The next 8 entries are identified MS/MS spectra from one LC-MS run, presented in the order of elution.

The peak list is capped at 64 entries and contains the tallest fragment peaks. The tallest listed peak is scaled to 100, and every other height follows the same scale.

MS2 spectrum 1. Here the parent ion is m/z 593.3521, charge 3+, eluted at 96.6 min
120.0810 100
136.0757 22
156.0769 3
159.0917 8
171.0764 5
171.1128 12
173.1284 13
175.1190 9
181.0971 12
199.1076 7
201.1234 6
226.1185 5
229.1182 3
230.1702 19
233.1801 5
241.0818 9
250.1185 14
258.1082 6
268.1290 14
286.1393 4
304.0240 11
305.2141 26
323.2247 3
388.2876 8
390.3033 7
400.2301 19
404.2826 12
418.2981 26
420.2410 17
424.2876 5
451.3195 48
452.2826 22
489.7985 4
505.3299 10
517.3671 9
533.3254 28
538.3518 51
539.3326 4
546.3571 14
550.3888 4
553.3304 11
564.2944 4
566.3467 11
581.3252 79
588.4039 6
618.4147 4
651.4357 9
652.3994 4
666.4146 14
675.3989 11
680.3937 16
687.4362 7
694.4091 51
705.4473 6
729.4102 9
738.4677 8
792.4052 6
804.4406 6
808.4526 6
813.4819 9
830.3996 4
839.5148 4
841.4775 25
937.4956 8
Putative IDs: {"[TMTpro]-FEIFPTSISK[TMTpro] isolated at M+1": "99%"}
Molecular formula: C72[13C]14H135N13[15N]4O22
Monoisotopic mass: 1776.0319 Da
Backbone bonds with an ion: 9 of 9
Species: Rattus norvegicus
Explained peaks: imm(F) = 120.0810, b2 = 581.3252, y2 = 538.3518, b3 = 694.4091, y1 = 451.3195, whole tag = 305.2141, b4 = 841.4775, b1 = 452.2826, int(PTS-H2O) = 268.1290, a3 = 666.4146, int(SI-CO) = 173.1284, int(PT-CO) = 171.1128, int(PT-H2O) = 181.0971, a2 = 553.3304, a4 = 813.4819, y3 = 651.4357, y4 = 738.4677, int(PT) = 199.1076, int(SI) = 201.1234, a1 = 424.2876, y5 = 839.5148, int(PTS) = 286.1393

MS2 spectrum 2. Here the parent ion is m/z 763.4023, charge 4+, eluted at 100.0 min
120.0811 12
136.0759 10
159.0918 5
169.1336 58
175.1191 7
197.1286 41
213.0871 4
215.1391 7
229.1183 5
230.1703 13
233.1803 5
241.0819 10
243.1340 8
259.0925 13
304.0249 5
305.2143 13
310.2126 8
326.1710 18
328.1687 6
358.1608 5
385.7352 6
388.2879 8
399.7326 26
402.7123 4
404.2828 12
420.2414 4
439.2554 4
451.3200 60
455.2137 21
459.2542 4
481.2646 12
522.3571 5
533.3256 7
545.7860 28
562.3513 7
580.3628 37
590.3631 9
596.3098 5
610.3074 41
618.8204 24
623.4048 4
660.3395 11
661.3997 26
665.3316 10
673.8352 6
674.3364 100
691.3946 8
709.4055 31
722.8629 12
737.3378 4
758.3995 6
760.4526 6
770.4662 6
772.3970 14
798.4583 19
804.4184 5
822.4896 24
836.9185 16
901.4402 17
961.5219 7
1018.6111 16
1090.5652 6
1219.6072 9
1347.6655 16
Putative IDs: {"[TMTpro]-VWAHYEEQPVEEVMPVLEEK[TMTpro] isolated at M+1": "99%"}
Molecular formula: C127[13C]14H215N27[15N]4O41S
Monoisotopic mass: 3048.5764 Da
Backbone bonds with an ion: 17 of 19
Species: Rattus norvegicus
Explained peaks: b8++ = 674.3364, y1 = 451.3200, int(PV-CO) = 169.1336, b7++ = 610.3074, int(PV) = 197.1286, y2 = 580.3628, y3 = 709.4055, b6++ = 545.7860, b4++ = 399.7326, b3 = 661.3997, y4 = 822.4896, int(PVEE) = 455.2137, b4 = 798.4583, int(PVE) = 326.1710, b12++ = 901.4402, b8 = 1347.6655, b11++ = 836.9185, y6 = 1018.6111, b10++ = 772.3970, whole tag = 305.2143, int(EE) = 259.0925, b1 = 404.2828, b9++ = 722.8629, b5++ = 481.2646, int(EE-H2O) = 241.0819, imm(Y) = 136.0759, b8-H2O++ = 665.3316, b2 = 590.3631, b7 = 1219.6072, int(LE) = 243.1340, int(PVL) = 310.2126, y3-H2O = 691.3946, int(LE-CO) = 215.1391, y2-H2O = 562.3513, b5 = 961.5219, b6 = 1090.5652, int(VMP) = 328.1687, a4 = 770.4662, int(VEE) = 358.1608, int(VE) = 229.1183, imm(W) = 159.0918, int(PVLE) = 439.2554

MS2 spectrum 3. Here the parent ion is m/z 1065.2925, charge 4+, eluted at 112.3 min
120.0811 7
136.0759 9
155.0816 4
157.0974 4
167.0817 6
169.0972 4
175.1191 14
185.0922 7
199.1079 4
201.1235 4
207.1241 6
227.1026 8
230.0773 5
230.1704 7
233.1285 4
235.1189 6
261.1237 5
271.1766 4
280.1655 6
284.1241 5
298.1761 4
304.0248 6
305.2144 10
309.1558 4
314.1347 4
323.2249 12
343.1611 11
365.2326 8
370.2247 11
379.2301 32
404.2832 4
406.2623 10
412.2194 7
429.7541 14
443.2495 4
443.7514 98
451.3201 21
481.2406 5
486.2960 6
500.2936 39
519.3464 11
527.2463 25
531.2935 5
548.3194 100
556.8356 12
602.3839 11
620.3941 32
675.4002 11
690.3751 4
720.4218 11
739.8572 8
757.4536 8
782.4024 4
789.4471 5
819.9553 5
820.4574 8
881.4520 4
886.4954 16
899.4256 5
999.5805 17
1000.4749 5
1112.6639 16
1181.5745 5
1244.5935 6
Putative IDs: {"[TMTpro]-TITHELLPSINDIAAVGPESFYATNDHYFADPYLR isolated at M+3": "90%"}
Molecular formula: C189[13C]7H289N45[15N]2O59
Monoisotopic mass: 4254.1234 Da
Backbone bonds with an ion: 12 of 34
Species: Rattus norvegicus
Explained peaks: y4 = 548.3194, b5++ = 443.7514, b6++ = 500.2936, b3 = 620.3941, b4++ = 379.2301, int(PSIND) = 527.2463, b6 = 999.5805, b5 = 886.4954, b7 = 1112.6639, y1 = 175.1191, b7++ = 556.8356, b4-H2O++ = 370.2247, b2 = 519.3464, int(IND) = 343.1611, b3-H2O = 602.3839, whole tag = 305.2144, b1 = 406.2623, imm(Y) = 136.0759, b12++ M+1 = 820.4574, int(PE) = 227.1026, b4 = 757.4536, imm(F) = 120.0811, int(PS) = 185.0922, int(PSIN) = 412.2194, int(PS-H2O) = 167.0817, int(LPS-H2O) = 280.1655, y4-NH3 = 531.2935, y9 = 1181.5745, b12++ = 819.9553, int(GPE) = 284.1241, int(ND) = 230.0773, int(PY) = 261.1237, int(ITHE) = 481.2406, int(LPS) = 298.1761, int(GP) = 155.0816, y7 = 881.4520, y2-NH3 = 271.1766, int(SI) = 201.1235, int(PE-CO) = 199.1079, int(VG) = 157.0974, int(PES) = 314.1347, int(PY-CO) = 233.1285

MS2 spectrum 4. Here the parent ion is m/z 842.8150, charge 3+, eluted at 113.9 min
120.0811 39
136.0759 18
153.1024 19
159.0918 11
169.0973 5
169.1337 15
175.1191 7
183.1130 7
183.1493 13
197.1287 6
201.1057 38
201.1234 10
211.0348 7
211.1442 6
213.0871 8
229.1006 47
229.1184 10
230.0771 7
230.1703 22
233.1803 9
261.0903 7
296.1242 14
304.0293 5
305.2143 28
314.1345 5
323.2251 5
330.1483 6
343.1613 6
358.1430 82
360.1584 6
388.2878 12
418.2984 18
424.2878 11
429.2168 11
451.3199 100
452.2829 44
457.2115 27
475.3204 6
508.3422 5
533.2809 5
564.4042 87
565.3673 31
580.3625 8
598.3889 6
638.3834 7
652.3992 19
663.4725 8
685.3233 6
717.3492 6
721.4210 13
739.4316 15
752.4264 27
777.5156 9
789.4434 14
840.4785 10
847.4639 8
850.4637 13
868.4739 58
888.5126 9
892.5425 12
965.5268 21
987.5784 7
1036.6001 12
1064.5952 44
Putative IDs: {"[TMTpro]-FISSEPVPMEVIDNVIK[TMTpro] isolated at M+1": "99%"}
Molecular formula: C103[13C]14H191N21[15N]4O33S
Monoisotopic mass: 2524.4108 Da
Backbone bonds with an ion: 12 of 16
Species: Rattus norvegicus
Explained peaks: y1 = 451.3199, y2 = 564.4042, int(PME) = 358.1430, b5 = 868.4739, int(PM) = 229.1006, b1 = 452.2829, b7 = 1064.5952, imm(F) = 120.0811, int(PM-CO) = 201.1057, b2 = 565.3673, whole tag = 305.2143, int(VPME) = 457.2115, b6 = 965.5268, b3 = 652.3992, b4 = 739.4316, int(PV-CO) = 169.1337, int(SEP-H2O) = 296.1242, b5-H2O = 850.4637, b4-H2O = 721.4210, a7 = 1036.6001, y5 = 892.5425, a1 = 424.2878, int(IS) = 201.1234, int(EV) = 229.1184, a5 = 840.4785, y4 = 777.5156, y3 = 663.4725, int(ME) = 261.0903, int(IS-H2O) = 183.1130, int(DN) = 230.0771, int(IDN) = 343.1613, int(MEV) = 360.1584, int(PV) = 197.1287, int(PMEVID) = 685.3233, int(SEP) = 314.1345

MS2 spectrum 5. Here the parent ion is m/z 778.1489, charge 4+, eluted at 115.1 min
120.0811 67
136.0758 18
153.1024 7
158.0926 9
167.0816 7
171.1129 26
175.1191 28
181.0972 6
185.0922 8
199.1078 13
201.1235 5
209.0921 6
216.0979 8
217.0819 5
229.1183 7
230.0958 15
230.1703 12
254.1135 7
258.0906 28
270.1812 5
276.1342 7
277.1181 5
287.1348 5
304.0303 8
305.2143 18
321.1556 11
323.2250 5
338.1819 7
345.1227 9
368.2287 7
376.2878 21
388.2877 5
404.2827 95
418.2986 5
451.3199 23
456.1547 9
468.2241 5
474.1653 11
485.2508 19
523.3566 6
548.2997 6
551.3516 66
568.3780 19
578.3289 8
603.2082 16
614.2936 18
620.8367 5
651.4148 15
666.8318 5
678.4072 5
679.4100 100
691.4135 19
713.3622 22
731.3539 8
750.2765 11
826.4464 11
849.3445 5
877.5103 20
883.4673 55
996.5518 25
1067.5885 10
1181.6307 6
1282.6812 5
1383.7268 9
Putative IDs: {"[TMTpro]-VFQPTPC[Carbamidomethyl]SEEFVTTNALGLVEFYR isolated at M+1": "99%"}
Molecular formula: C136[13C]7H215N31[15N]2O42S
Monoisotopic mass: 3107.5599 Da
Backbone bonds with an ion: 16 of 23
Species: Rattus norvegicus
Explained peaks: b3 = 679.4100, b1 = 404.2827, imm(F) = 120.0811, b2 = 551.3516, y7 = 883.4673, y1 = 175.1191, int(PC[Carbamidomethyl]) = 258.0906, int(LG) = 171.1129, y8 = 996.5518, y5 = 713.3622, a1 = 376.2878, b5 = 877.5103, y3 = 485.2508, imm(Y) = 136.0758, y4 = 614.2936, whole tag = 305.2143, int(PC[Carbamidomethyl]SEE) = 603.2082, int(PC[Carbamidomethyl]-CO) = 230.0958, a3 = 651.4148, int(PT) = 199.1078, int(PC[Carbamidomethyl]SE) = 474.1653, int(PC[Carbamidomethyl]SEEF) = 750.2765, y6 = 826.4464, y2-NH3 = 321.1556, y9 = 1067.5885, int(PC[Carbamidomethyl]S) = 345.1227, y12 = 1383.7268, y1-NH3 = 158.0926, int(TN) = 216.0979, y2 = 338.1819, int(FQ) = 276.1342, int(VE) = 229.1183, y10 = 1181.6307, int(PT-H2O) = 181.0972, a2 = 523.3566, y3-NH3 = 468.2241, int(EF) = 277.1181, y11 = 1282.6812, int(SE) = 217.0819, int(TNA) = 287.1348, int(VT) = 201.1235, int(GLV) = 270.1812

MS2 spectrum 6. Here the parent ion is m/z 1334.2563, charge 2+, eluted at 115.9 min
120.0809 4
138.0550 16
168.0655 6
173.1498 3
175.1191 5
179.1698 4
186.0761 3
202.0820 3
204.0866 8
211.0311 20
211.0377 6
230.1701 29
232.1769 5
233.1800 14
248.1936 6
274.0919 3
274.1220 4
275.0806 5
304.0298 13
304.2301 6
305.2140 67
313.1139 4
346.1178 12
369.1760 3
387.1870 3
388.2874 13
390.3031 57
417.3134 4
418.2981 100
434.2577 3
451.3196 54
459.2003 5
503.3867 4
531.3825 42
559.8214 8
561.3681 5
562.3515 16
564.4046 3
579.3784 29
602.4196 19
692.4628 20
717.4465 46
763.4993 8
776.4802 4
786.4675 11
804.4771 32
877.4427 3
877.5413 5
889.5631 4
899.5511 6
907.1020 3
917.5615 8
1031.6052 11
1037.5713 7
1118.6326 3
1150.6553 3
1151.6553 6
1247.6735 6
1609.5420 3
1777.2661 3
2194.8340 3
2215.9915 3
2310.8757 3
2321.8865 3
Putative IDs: {"[TMTpro]-ILADSINSEVGILC[Carbamidomethyl]NALQK[TMTpro] isolated at M+1": "99%"}
Molecular formula: C104[13C]14H202N26[15N]4O36S
Monoisotopic mass: 2665.4970 Da
Backbone bonds with an ion: 16 of 18
Species: Rattus norvegicus
Explained peaks: b1 = 418.2981, whole tag = 305.2140, a1 = 390.3031, y1 = 451.3196, b4 = 717.4465, b2 = 531.3825, b5 = 804.4771, y2 = 579.3784, y3 = 692.4628, b3 = 602.4196, y2-NH3 = 562.3515, int(C[Carbamidomethyl]NA) = 346.1178, b5-H2O = 786.4675, b7 = 1031.6052, b6 = 917.5615, y4 = 763.4993, y6 = 1037.5713, b9 = 1247.6735, b6-H2O = 899.5511, y7 M+1 = 1151.6553, int(LC[Carbamidomethyl]NA) = 459.2003, y2-H2O = 561.3681, y5 = 877.5413, int(C[Carbamidomethyl]N) = 275.0806, a5 = 776.4802, a2 = 503.3867, int(LC[Carbamidomethyl]) = 274.1220, a6 = 889.5631, int(NS) = 202.0820, b8 = 1118.6326, int(LADS) = 387.1870, y7 = 1150.6553

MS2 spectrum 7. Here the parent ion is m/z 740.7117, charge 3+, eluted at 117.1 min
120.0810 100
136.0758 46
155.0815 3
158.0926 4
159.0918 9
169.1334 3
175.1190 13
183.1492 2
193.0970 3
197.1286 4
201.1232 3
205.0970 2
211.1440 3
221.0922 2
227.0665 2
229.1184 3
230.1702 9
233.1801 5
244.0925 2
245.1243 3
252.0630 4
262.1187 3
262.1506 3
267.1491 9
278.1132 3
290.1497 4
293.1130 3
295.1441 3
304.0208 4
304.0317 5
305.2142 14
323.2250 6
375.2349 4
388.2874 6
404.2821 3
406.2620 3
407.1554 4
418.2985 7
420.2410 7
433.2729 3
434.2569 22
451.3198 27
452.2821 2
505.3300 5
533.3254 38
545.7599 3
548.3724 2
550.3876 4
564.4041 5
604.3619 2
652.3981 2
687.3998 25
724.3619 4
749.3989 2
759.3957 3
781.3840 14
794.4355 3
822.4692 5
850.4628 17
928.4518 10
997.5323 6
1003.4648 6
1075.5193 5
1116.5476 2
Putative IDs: {"[TMTpro]-EVPGYFFFFGGYELSR isolated at M+1": "99%"}
Molecular formula: C103[13C]7H148N20[15N]2O27
Monoisotopic mass: 2218.1060 Da
Backbone bonds with an ion: 12 of 15
Species: Rattus norvegicus
Explained peaks: imm(F) = 120.0810, imm(Y) = 136.0758, b2 = 533.3254, b4 = 687.3998, b1 = 434.2569, b5 = 850.4628, y7 = 781.3840, whole tag = 305.2142, y1 = 175.1190, y8 = 928.4518, int(FF-CO) = 267.1491, b6 = 997.5323, a2 = 505.3300, a5 = 822.4692, y9 = 1075.5193, y3 = 375.2349, y6 = 724.3619, y1-NH3 = 158.0926, int(GGYE) = 407.1554, int(VP) = 197.1286, int(FF) = 295.1441, int(VP-CO) = 169.1334, int(YE) = 293.1130, int(LS) = 201.1232, int(FGG) = 262.1187, int(PG) = 155.0815, y2 = 262.1506, a1 = 406.2620, int(GGY) = 278.1132, int(GY-CO) = 193.0970, y2-NH3 = 245.1243, int(GY) = 221.0922, int(FG) = 205.0970

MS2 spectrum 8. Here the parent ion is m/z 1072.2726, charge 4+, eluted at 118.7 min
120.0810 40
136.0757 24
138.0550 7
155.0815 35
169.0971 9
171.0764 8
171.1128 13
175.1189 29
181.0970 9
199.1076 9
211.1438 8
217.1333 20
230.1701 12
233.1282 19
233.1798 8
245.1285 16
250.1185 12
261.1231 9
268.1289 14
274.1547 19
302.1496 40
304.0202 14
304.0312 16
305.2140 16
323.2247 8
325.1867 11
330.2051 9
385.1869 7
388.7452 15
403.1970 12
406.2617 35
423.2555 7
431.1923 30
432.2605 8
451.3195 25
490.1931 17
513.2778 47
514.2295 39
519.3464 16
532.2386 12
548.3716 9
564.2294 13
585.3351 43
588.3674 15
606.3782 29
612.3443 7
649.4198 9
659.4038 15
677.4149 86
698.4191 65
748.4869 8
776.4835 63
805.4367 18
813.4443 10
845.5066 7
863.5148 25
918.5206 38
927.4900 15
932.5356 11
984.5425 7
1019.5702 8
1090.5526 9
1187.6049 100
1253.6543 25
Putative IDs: {"[TMTpro]-TLSAVSSSTDPTSYDGFGPFMPGFETIPYNDLPALER isolated at M+2": "90%"}
Molecular formula: C187[13C]7H288N42[15N]2O63S
Monoisotopic mass: 4283.0581 Da
Backbone bonds with an ion: 14 of 36
Species: Rattus norvegicus
Explained peaks: y10 = 1187.6049, b4 = 677.4149, y6 = 698.4191, b5 = 776.4835, y5 = 585.3351, imm(F) = 120.0810, int(FGP) = 302.1496, b1 = 406.2617, int(GP) = 155.0815, int(PGFE) = 431.1923, y1 = 175.1189, b3 = 606.3782, b6 = 863.5148, b10 = 1253.6543, imm(Y) = 136.0757, int(PF-CO) = 217.1333, int(PY-CO) = 233.1282, int(PYND) = 490.1931, b2 = 519.3464, whole tag = 305.2140, int(PF) = 245.1285, b4-H2O = 659.4038, b3-H2O = 588.3674, y8 = 927.4900, int(AV) = 171.1128, int(PTSYD) = 564.2294, int(PGFET) = 532.2386, b7-H2O = 932.5356, y7 = 813.4443, int(PT) = 199.1076, a4 = 649.4198, int(PY) = 261.1231, y9 = 1090.5526, int(PT-H2O) = 181.0970, int(PA) = 169.0971, int(IP) = 211.1438, b8-H2O = 1019.5702, a5 = 748.4869, b6-H2O = 845.5066

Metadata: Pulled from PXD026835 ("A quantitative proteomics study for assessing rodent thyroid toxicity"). Sample species: Rattus norvegicus. Sample details: strain: Wistar (RjHan:WI), male; material: liver; fraction: 2. Proteolysis: trypsin. Mass spectrometer Q Exactive HF, fragmentation HCD.